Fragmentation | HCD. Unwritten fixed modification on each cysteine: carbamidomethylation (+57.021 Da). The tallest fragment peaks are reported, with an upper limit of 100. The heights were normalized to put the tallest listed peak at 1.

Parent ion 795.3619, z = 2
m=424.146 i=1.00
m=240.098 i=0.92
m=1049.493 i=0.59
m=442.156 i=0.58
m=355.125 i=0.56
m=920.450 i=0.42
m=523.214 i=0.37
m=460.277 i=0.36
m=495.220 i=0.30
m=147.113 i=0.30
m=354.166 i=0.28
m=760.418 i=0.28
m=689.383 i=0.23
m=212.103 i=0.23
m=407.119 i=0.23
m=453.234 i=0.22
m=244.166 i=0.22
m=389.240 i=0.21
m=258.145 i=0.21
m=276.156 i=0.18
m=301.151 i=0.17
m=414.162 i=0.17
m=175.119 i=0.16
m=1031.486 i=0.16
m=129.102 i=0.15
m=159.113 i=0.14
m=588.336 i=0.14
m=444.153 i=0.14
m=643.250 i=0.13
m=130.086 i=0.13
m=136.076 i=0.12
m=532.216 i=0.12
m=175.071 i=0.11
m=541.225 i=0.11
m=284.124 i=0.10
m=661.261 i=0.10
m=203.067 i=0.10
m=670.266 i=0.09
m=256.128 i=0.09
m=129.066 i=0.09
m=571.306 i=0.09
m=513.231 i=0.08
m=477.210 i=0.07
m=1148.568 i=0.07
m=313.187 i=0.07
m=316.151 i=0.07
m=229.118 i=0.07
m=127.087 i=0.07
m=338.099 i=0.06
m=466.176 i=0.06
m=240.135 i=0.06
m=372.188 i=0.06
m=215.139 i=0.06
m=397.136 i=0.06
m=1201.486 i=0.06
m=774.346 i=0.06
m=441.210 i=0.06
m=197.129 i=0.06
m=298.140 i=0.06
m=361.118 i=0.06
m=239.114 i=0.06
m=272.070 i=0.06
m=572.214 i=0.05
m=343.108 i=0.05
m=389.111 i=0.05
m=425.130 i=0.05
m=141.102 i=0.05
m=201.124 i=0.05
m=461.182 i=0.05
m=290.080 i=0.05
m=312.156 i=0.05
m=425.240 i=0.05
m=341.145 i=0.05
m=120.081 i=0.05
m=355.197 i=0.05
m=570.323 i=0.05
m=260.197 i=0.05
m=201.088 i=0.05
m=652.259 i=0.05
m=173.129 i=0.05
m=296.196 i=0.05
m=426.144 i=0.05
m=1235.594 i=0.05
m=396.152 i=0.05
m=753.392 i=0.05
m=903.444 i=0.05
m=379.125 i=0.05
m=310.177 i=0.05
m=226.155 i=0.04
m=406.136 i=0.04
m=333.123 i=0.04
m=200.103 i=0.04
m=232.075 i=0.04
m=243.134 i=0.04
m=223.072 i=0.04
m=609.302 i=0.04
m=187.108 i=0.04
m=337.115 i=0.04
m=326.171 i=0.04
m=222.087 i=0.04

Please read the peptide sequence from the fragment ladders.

The precursor m/z of 795.3619 at charge 2+ translates to a neutral mass of 1588.709 Da.

y series | from C-terminus | start H2O + H+ (19.018):
y1 147.113: +128.095 = K
y2 276.156: +129.043 = E
y3 389.240: +113.084 = L/I
y4 460.277: +71.037 = A
y5 588.336: +128.059 = Q
y6 689.383: +101.047 = T
y7 760.418: +71.035 = A
y8 920.450: +160.032 = C(+57.02)
y9 1049.493: +129.043 = E
y10 1148.568: +99.075 = V
y11 1235.594: +87.026 = S
Step from the final y ion to the whole peptide (MH+): 354.12 = residues left unassigned

b ions, from the N-terminus, starting at a proton (1.007):
b? 240.098: +239.091 = residues left unassigned
b? 355.125: +115.027 = D
b? 442.156: +87.031 = S
b? 541.225: +99.069 = V
b? 670.266: +129.041 = E
b? 1201.486: +531.220 = residues left unassigned
Last b ion to MH+ minus water: 370.22 = residues left unassigned

Result: <239.091>DSVECATQALEK, incomplete where a mass is shown. Any L could be I.

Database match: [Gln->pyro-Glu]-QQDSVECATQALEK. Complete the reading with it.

239.091 Da is [Gln->pyro-Glu]-QQ, whose residues add up to 239.091.
Total: 1588.704 Da calculated, 1588.709 Da from the precursor.

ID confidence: firm
Peak assignments: y1-H2O 129.102; y1-NH3 130.086; y1 147.113; internal SV-CO 159.113; internal DS-CO 175.071; internal SV 187.108; internal QA 200.103; internal VE-CO 201.124; internal DS 203.067; a2 212.103; internal LE-CO 215.139; b2-H2O 222.087; b2-NH3 223.072; internal VE 229.118; internal CA 232.075; b2 240.098; internal LE 243.134; y2-H2O 258.145; internal EC-H2O 272.070; y2 276.156; internal EC 290.080; internal SVE-H2O 298.140; internal ATQ 301.151; internal QAL 313.187; internal SVE 316.151; internal CAT 333.123; b3-H2O 337.115; b3-NH3 338.099; internal ECA-H2O 343.108; b3 355.125; internal ECA 361.118; internal ATQA 372.188; y3 389.240; a4 414.162; b4-H2O 424.146; b4-NH3 425.130; b4 442.156; y4 460.277; internal CATQ 461.182; a5 513.231; b5-H2O 523.214; b5 541.225; y5-H2O 570.323; y5-NH3 571.306; y5 588.336; b6-H2O 652.259; b6 670.266; y6 689.383; y7 760.418; y8 920.450; y9-H2O 1031.486; y9 1049.493; y10 1148.568; b11 1201.486; y11 1235.594